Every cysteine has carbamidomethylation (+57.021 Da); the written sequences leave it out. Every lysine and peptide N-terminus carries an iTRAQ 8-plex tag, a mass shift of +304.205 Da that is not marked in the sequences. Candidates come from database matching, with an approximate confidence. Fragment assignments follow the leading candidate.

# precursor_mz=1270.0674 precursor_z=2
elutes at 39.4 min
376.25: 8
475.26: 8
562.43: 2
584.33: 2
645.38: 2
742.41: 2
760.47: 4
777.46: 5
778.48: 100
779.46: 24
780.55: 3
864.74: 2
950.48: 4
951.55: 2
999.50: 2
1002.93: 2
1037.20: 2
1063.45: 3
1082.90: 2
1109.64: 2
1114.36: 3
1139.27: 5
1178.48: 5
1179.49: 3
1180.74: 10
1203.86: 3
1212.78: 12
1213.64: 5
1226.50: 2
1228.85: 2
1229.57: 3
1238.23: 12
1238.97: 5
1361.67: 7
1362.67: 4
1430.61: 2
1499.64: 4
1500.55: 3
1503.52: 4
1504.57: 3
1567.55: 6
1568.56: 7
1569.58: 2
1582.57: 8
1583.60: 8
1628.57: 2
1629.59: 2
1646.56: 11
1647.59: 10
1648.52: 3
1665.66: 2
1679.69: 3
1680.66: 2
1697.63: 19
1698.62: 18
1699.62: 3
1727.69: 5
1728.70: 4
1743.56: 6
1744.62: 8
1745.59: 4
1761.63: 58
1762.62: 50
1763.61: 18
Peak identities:
- 1178.48: y9
- 1567.55: y12
- 1761.63: y14
- 475.26: b2
- 562.43: b3
- 778.48: b5
- 1109.64: b8
- 1361.67: b10
- 1727.69: b13
- 1212.78: b18^2+
- 1646.56: y13-H2O
- 1743.56: y14-H2O
- 1744.62: y14-NH3
- 645.38: b4-H2O
- 760.47: b5-H2O
- 779.46: b5 isotope
- 1179.49: y9 isotope
- 1362.67: b10 isotope
- 1568.56: y12 isotope
- 1647.59: y13-H2O isotope
- 1728.70: b13 isotope
- 1745.59: y14-NH3 isotope
- 1762.62: y14 isotope
Peptide candidates:
1) AVSTDPPHHDHNDEFCLM[Oxidation]P 0.99
Modified residues: oxidation on M18 | Molecular formula: C101[13C]7H159N30[15N]O36S2 | Calculated mass: 2538.1211 Da | Mass error: -0.3 ppm | Matched intensity: 64% | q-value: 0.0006 | Protein match: Protein BEX1-like (Bex1, A0A096MIT8) | Precursor neutral mass: 2538.120 Da

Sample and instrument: Origin (species): Rattus rattus. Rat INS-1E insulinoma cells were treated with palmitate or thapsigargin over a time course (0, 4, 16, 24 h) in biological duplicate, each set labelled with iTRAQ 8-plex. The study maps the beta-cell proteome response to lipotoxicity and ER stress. Sample conditions: material: INS-1E insulinoma cells; strain: INS-1E. The digestion used trypsin. Note that the data were acquired on LTQ Orbitrap Velos with CID fragmentation. Fragment tolerance: 0.5 m/z.